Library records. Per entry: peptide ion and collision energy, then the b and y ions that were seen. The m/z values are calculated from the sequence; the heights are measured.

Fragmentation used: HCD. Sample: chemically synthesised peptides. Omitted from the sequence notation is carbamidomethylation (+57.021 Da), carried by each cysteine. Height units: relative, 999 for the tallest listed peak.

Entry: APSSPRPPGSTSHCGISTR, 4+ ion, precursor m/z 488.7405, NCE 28
[595.2883, 999] y17^3,
[627.6392, 224] y18^3,
[566.2776, 214] y16^3,
[537.2670, 205] y15^3,
[693.3348, 95] y6,
[169.0972, 89] b2,
[533.3042, 88] y5,
[415.7005, 45] y7^2,
[805.3968, 36] y15^2,
[347.1711, 32] y6^2,
[363.1987, 32] y3,
[476.2827, 31] y4,
[678.8199, 29] y13^2,
[256.1292, 20] b3,
[459.2165, 19] y8^2,
[630.2935, 16] y12^2,
[175.1190, 16] y1,
[452.8824, 13] y13^3,
[830.3937, 13] y7,
[276.1666, 11] y2,
[848.9128, 11] y16^2,
[892.4288, 9] y17^2

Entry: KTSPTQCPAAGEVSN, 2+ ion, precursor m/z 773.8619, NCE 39
[803.3716, 999] b7,
[1228.5626, 633] b12,
[220.0928, 630] y2,
[971.4615, 557] b9,
[643.3409, 490] b6,
[1042.4987, 449] b10,
[402.1895, 426] b7^2,
[1099.5200, 402] b11,
[133.0608, 323] y1,
[317.1819, 323] b3,
[486.2344, 255] b9^2,
[450.7158, 221] b8^2,
[744.3522, 190] y8,
[515.2824, 159] b5,
[550.2637, 140] b11^2,
[319.1612, 126] y3,
[521.7529, 124] b10^2,
[230.1499, 118] b2

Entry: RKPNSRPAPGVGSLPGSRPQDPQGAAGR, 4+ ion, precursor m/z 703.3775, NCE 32
[656.3475, 999] y7,
[719.0541, 964] b21^3,
[709.4048, 145] b14^2,
[697.3502, 135] y14^2,
[842.7689, 134] y26^3,
[370.2197, 120] b6^2,
[885.4672, 109] y27^3,
[605.6747, 99] b18^3,
[996.4857, 89] y10,
[175.1190, 81] y1,
[952.4903, 80] y20^2,
[652.8627, 63] b13^2,
[825.9189, 50] y17^2,
[1036.5353, 48] y22^2,
[813.0984, 38] b24^3,
[836.7775, 33] b25^3,
[903.9639, 32] y19^2,
[431.2361, 32] y5,
[454.2647, 31] b8^2,
[285.2033, 31] b2,
[875.4532, 30] y18^2,
[879.4636, 30] b27^3,
[860.4565, 28] b26^3,
[797.4083, 25] y16^2,
[498.7465, 22] y10^2,
[609.3467, 21] b12^2,
[829.9579, 19] b17^2,
[680.7119, 18] b20^3,
[794.0912, 18] b23^3,
[328.6774, 17] y7^2,
[786.4419, 16] b16^2,
[771.3744, 16] y8,
[531.3018, 15] b10^2,
[559.2947, 15] y6,
[576.7971, 14] y11^2,
[303.1775, 13] y3,
[303.1789, 13] b8^3,
[502.7910, 12] b9^2,
[232.1404, 12] y2,
[374.2146, 12] y4,
[648.8238, 10] y13^2,
[620.3130, 10] y12^2,
[465.2359, 9] y14^3

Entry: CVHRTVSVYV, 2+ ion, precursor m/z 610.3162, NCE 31
[939.4829, 999] b8,
[420.7109, 882] b7^2,
[281.1496, 850] y2,
[470.2451, 435] b8^2,
[840.4145, 250] b7,
[377.1949, 218] b6^2,
[960.5261, 201] y8,
[551.7767, 176] b9^2,
[753.3824, 150] b6,
[1102.5463, 146] b9,
[118.0863, 87] y1,
[260.1064, 65] b2,
[327.6606, 62] b5^2,
[397.1653, 60] b3,
[480.7667, 45] y8^2,
[553.2664, 43] b4,
[654.3140, 40] b5,
[380.2180, 17] y3,
[1059.5946, 4] y9,
[530.3009, 4] y9^2

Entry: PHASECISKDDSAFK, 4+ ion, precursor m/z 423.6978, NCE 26
[449.2193, 999] y8^2,
[505.7613, 532] y9^2,
[235.1190, 346] b2,
[585.7766, 299] y10^2,
[522.2307, 254] b5,
[897.4312, 187] y8,
[294.1812, 162] y2,
[393.1881, 160] b4,
[405.7032, 152] y7^2,
[147.1128, 137] y1,
[452.2504, 123] y4,
[341.6343, 122] b6^2,
[365.2183, 91] y3,
[306.1561, 90] b3,
[261.6190, 83] b5^2,
[810.3992, 78] y7,
[620.7668, 69] b11^2,
[390.8535, 61] y10^3,
[567.2773, 59] y5,
[197.0977, 43] b4^2,
[795.3454, 24] b7,
[337.5099, 23] y9^3,
[563.2533, 22] b10^2,
[650.2979, 21] y11^2,
[183.1128, 12] y3^2,
[532.2437, 6] y14^3,
[882.3774, 6] b8,
[226.6288, 6] y4^2

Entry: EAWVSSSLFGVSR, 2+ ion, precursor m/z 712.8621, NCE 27
[939.4894, 999] y9,
[387.1663, 437] b3,
[1038.5579, 333] y10,
[852.4574, 264] y8,
[565.3093, 181] y5,
[765.4254, 149] y7,
[418.2408, 148] y4,
[262.1510, 110] y2,
[486.2347, 100] b4,
[678.3933, 86] y6,
[201.0870, 60] b2,
[612.8222, 50] y11^2,
[1224.6372, 41] y11,
[573.2667, 25] b5,
[175.1190, 23] y1,
[361.2194, 22] y3,
[660.2988, 8] b6,
[519.7825, 6] y10^2,
[860.4149, 6] b8,
[1007.4833, 5] b9,
[1064.5048, 4] b10,
[747.3308, 3] b7,
[1163.5731, 3] b11,
[648.3408, 3] y12^2